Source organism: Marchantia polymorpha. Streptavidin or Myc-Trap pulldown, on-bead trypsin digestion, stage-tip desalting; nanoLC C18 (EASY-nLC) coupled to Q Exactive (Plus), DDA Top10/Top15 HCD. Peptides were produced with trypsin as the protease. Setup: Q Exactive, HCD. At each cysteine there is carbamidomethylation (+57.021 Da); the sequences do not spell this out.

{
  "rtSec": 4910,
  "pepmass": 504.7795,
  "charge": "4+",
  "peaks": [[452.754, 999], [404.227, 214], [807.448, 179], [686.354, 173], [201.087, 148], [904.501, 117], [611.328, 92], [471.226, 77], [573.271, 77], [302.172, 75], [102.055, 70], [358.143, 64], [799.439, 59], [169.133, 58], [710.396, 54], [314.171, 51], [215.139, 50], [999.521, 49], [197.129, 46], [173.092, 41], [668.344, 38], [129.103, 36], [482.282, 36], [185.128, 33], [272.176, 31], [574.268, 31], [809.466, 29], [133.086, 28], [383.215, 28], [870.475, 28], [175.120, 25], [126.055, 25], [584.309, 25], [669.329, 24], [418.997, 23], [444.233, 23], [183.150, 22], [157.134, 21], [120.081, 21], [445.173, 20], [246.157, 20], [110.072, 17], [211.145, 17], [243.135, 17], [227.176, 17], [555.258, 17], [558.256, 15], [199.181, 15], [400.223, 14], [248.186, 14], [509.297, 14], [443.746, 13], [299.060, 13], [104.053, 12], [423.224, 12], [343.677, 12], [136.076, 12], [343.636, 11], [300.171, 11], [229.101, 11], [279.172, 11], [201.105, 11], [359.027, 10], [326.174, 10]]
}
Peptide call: KSPMELIAEIPPVEVHAR (prob. 0.99)
PTMs: none
Elemental formula: C90H150N24O26S
Backbone bonds with an ion: 14 of 17
Neutral mass: 2015.089 Da
Residues the ladder does not order: K1-M4
Labelled peaks:
102.055 immonium E
104.053 immonium M
110.072 immonium H
157.134 int(IA-CO)
169.133 int(PV-CO)
173.092 int(AE-CO)
175.120 y1
183.150 int(IP-CO)
185.128 int(IA)
197.129 int(PV)
199.181 int(LI-CO)
201.087 int(AE)
201.105 int(PM-CO)
211.145 int(IP)
215.139 int(EL-CO)
227.176 int(LI)
229.101 int(PM)
243.135 int(EL)
246.157 y2
302.172 y8^3
314.171 int(IAE)
326.174 int(PVE)
343.677 b6^2
358.143 int(PME)
383.215 y3
400.223 b7^2
404.227 y7^2
423.224 int(PPVE)
443.746 y8-H2O^2
444.233 b4
445.173 int(SPME)
452.754 y8^2
471.226 int(PMEL)
482.282 y4
509.297 y9^2
555.258 b5-H2O
573.271 b5
584.309 int(PMELI)
611.328 y5
668.344 b6-H2O
669.329 b6-NH3
686.354 b6
710.396 y6
799.439 b7
807.448 y7
870.475 b8
904.501 y8
999.521 b9